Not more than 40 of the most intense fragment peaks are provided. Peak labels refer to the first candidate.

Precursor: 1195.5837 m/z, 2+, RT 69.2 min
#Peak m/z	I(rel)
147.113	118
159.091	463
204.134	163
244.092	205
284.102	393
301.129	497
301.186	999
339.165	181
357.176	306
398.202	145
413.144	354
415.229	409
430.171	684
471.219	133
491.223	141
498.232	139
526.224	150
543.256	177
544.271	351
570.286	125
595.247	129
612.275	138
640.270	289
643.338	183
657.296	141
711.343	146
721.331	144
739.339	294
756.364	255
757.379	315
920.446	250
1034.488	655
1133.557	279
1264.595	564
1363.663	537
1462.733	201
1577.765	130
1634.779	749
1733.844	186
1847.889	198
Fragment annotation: 147.11 (y1), 204.13 (y2), 301.19 (y3), 415.23 (y4), 544.27 (y5), 643.34 (y6), 757.38 (y7), 920.45 (y8), 1034.49 (y9), 1133.56 (y10), 1264.60 (y11), 1363.66 (y12), 1462.73 (y13), 1577.77 (y14), 1634.78 (y15), 1733.84 (y16), 1847.89 (y17), 301.13 (b2), 430.17 (b3), 543.26 (b4), 657.30 (b5), 756.36 (b6), 398.20 (y4-17), 284.10 (b2-17), 413.14 (b3-17), 526.22 (b4-17), 640.27 (b5-17), 739.34 (b6-17), 244.09 (int(NE)), 339.17 (int(NEL-18)), 357.18 (int(NEL)), 471.22 (int(NELN)), 491.22 (int(VNYN)), 159.09 (immonium W)
Assignment: WNELNVGDVVMVNYNVENPGK
Confidence in the match: 0.90
Other possibilities: none close
Modifications: none; Chemical formula: C105H160N28O34S; Monoisotopic mass: 2389.1372 Da; Explained intensity: 93%; Bond coverage: 19 of 20; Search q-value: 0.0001; Source protein: E3 ubiquitin-protein ligase UHRF2 (Uhrf2, Q7TMI3); Residues: 240-260; Protein's organism: Mus musculus; Neutral mass: 2389.153 Da; Stretches of unproven order: W1-N2

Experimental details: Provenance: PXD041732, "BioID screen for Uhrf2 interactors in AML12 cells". Material from Mus musculus was analysed. The sample: strain: AML12; material: hepatocyte cell line cells; genotype: doxycycline-inducible Uhrf2-BioID; treatment: doxycycline + MG-132; dose: doxycycline 10 ug/ml, MG-132 5 uM; medium: DMEM, 10% FBS, 1% penicillin/streptomycin, 50 uM biotin; extract: streptavidin pull-down of biotinylated proteins. Proteins were proteolysed with trypsin. Run on Q Exactive HF.